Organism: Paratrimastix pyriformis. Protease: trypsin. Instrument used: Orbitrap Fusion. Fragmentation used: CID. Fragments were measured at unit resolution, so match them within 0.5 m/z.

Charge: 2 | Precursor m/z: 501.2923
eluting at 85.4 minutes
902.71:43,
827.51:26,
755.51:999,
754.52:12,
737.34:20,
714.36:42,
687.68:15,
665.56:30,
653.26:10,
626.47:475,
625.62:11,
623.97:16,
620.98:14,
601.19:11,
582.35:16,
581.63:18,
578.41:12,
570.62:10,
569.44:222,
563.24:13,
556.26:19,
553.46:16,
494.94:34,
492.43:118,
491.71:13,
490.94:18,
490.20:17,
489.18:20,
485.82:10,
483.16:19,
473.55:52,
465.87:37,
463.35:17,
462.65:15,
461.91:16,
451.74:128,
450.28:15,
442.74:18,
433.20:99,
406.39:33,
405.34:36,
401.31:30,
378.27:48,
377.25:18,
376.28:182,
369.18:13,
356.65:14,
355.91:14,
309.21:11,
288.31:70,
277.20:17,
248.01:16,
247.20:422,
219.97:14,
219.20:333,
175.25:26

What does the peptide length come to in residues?
A total of 9 residues.

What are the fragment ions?
175.25 y1, 288.31 y2, 401.31 y3, 569.44 y5, 626.47 y6, 755.51 y7, 378.27 y7^2+, 902.71 y8, 451.74 y8^2+, 247.20 b2, 376.28 b3, 433.20 b4, 714.36 b7, 827.51 b8, 219.20 a2, 405.34 a4, 492.43 parent-H2O^2+, 377.25 b3 iso1, 570.62 y5 iso1

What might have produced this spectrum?
#1 VFEGPALLR (confidence 99%)

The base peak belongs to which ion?
m/z 755.51, ion y7, the last 7 residues (EGPALLR), charge 1+.

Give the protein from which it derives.
40S ribosomal protein S9-2 (PAPYR_5108, A0ABQ8UIJ8), residues 67 to 75.

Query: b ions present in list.
b2, b3, b4, b7 and b8.

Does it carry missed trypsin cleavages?
Zero missed sites.